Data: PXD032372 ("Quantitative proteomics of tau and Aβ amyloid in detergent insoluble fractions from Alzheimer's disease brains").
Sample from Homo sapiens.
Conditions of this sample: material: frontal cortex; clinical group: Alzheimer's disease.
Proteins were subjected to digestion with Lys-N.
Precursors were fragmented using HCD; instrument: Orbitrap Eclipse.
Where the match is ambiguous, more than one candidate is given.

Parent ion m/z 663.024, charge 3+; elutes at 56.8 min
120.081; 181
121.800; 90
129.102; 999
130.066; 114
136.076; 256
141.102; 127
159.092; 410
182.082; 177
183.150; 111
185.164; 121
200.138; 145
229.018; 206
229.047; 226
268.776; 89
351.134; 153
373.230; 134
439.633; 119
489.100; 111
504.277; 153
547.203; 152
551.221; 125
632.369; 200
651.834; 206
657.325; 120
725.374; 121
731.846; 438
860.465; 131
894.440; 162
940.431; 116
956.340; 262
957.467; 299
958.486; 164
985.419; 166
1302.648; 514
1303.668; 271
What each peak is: 200.138 = b2 | 373.230 = y6++ | 504.277 = y4 | 632.369 = y5 | 651.834 = y11++ | 731.846 = y12++ | 1302.648 = y11
Likeliest peptide: KAIVIC(+57.02)PTDEDLKDRTI
How sure: fairly confident, 90%
Modified residues: carbamidomethylation on C6 | Monoisotopic mass: 1986.0456 Da | Intensity explained: 24% | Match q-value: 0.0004 | Source protein: Heterogeneous nuclear ribonucleoprotein U-like protein 1 (HNRNPUL1, Q9BUJ2) | Neutral mass: 1986.050 Da | Residues whose order the peaks leave open: K1-A2, I3-I5, P7-D11, D14-I17